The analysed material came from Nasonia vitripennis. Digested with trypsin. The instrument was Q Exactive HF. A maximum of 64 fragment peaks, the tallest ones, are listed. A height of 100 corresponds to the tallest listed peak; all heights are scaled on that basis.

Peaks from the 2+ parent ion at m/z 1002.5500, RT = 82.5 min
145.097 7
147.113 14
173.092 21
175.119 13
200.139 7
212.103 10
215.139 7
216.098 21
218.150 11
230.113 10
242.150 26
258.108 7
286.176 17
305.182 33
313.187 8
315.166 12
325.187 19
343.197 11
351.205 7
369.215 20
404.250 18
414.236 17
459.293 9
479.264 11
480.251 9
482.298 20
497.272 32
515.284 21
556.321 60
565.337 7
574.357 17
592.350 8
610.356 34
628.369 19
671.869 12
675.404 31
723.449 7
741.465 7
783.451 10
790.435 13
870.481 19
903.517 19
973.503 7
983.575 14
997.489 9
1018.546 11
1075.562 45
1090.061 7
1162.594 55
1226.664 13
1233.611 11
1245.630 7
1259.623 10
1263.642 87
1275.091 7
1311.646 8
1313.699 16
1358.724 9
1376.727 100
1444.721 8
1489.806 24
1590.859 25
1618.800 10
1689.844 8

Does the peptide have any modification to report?
Modifications to report: none.

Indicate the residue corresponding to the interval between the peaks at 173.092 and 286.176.
Gap of 113.084 observed, consistent with residue mass 113.084 for leucine or isoleucine (L/I).

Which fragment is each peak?
a2 = 145.097, y1 = 147.113, b2 = 173.092, y2-H2O = 200.139, int QT-H2O = 212.103, int TI = 215.139, y2 = 218.150, int QT = 230.113, int LQ = 242.150, b3 = 286.176, y3 = 305.182, int ALQ = 313.187, int LQT-H2O = 325.187, int LQT = 343.197, y4 = 404.250, b4 = 414.236, b5-H2O = 497.272, b5 = 515.284, y6 = 574.357, b6-H2O = 610.356, b6 = 628.369, y7 = 675.404, y8 = 790.435, y9 = 903.517, y10 = 1018.546, y11 = 1075.562, y12 = 1162.594, y13-H2O = 1245.630, y13 = 1263.642, y14-H2O = 1358.724, y14 = 1376.727, y15 = 1489.806, y16 = 1590.859

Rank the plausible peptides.
TALQTILTSGDLDTGLVSAK (0.99)

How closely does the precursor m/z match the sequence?
By calculation the m/z is 1002.5466, which means an error of +3.4 ppm.

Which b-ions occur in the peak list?
b2, b3, b4, b5 and b6.

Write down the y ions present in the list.
y1, y2, y3, y4, y6, y7, y8, y9, y10, y11, y12, y13, y14, y15 and y16.

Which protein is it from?
Dynactin subunit 1 (A0A7M7QIN3), residues 902 to 921; it is shared, with other genes numbering 7.